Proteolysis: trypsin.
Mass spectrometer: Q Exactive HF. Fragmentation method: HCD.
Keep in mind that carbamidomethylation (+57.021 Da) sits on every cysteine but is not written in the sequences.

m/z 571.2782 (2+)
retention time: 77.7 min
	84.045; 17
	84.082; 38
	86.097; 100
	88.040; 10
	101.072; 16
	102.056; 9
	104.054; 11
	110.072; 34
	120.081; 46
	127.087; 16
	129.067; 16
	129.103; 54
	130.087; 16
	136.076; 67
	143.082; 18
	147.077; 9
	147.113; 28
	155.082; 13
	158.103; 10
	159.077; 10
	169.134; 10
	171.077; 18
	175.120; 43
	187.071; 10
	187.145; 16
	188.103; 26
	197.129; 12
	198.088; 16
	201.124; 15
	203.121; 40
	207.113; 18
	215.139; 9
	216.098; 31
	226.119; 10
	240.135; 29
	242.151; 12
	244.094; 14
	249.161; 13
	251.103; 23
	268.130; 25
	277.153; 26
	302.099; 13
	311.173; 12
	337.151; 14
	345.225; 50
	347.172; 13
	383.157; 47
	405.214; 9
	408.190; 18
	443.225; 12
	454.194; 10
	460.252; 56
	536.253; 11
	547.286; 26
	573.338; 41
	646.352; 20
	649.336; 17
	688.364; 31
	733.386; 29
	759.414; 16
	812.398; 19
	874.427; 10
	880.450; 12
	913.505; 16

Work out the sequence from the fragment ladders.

For precursor m/z 571.2782 and charge 2+: neutral mass 1140.542 Da.

y ions: C-terminus first, starting mass water plus a proton (19.018):
y1 175.120: +156.102 = R
y3 347.172: +172.052 = a gap, perhaps D + G
y4 460.252: +113.080 = L/I
y5 547.286: +87.034 = S
y6 646.352: +99.066 = V
y7 733.386: +87.034 = S
y8 880.450: +147.064 = F
The gap from the last y ion to the whole peptide (MH+) is 261.10, which corresponds to a gap, perhaps F + N

The steps fix {261.10}FSVSL{172.052}R, where a mass stands for residues that they leave open. I and L are not distinguished.

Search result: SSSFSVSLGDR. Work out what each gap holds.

261.10: SSS, 261.096 by calculation
172.052: GD, 172.048 by calculation
Its calculated mass is 1140.541 Da, and the precursor gives 1140.542.

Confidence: 99%
Peak annotations: 175.120: y1 | 347.172: y3 | 460.252: y4 | 547.286: y5 | 646.352: y6 | 733.386: y7 | 880.450: y8 | 443.225: y4-17 | 244.094: b3-18 | 147.077: a2 | 86.097: imm. L/I | 88.040: imm. D | 120.081: imm. F